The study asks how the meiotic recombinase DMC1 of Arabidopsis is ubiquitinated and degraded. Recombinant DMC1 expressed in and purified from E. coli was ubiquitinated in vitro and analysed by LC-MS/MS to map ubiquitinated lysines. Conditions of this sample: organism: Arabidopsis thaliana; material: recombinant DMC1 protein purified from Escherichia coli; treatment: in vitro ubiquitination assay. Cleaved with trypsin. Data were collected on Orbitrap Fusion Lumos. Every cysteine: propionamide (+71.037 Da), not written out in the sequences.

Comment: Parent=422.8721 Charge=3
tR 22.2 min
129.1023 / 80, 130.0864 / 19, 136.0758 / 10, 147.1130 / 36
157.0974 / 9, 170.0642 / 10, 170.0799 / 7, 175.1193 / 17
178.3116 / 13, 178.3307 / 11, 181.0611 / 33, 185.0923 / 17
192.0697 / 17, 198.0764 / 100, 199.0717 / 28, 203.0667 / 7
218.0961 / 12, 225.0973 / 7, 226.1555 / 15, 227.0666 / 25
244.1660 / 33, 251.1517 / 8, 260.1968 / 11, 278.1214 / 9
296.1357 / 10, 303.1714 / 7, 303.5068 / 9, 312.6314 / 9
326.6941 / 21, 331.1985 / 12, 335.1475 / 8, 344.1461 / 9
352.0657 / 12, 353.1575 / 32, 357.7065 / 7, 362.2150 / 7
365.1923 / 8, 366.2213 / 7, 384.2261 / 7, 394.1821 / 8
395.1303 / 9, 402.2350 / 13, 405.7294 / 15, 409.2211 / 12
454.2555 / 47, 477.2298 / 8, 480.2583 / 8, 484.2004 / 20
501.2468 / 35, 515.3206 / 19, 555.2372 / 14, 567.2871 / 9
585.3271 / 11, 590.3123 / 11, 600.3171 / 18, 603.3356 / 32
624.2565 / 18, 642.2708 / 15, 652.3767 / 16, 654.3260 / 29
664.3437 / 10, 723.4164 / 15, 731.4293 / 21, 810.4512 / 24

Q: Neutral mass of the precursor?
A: Neutral mass = 3 × (m/z − 1.00728) = 1265.594 Da.

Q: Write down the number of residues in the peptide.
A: Its length is 12 residues.

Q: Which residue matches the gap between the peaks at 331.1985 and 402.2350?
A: With a residue mass of 71.0371, alanine (A) matches the gap of 71.0365.

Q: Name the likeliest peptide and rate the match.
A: EDDPSAHLASPK
Probability correct: 99%

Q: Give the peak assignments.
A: y1 (147.1130); y2 (244.1660); y3 (331.1985); y4 (402.2350); y5 (515.3206); y6 (652.3767); y6++ (326.6941); y7 (723.4164); y7++ (362.2150); y8 (810.4512); y8++ (405.7294); y9++ (454.2555); y9+++ (303.1714); y1-H2O (129.1023); y1-NH3 (130.0864); y2-H2O (226.1555); y3-H2O++ (157.0974); y4-H2O (384.2261); b2-H2O (227.0666); int(SAH) (296.1357); int(SAHL) (409.2211)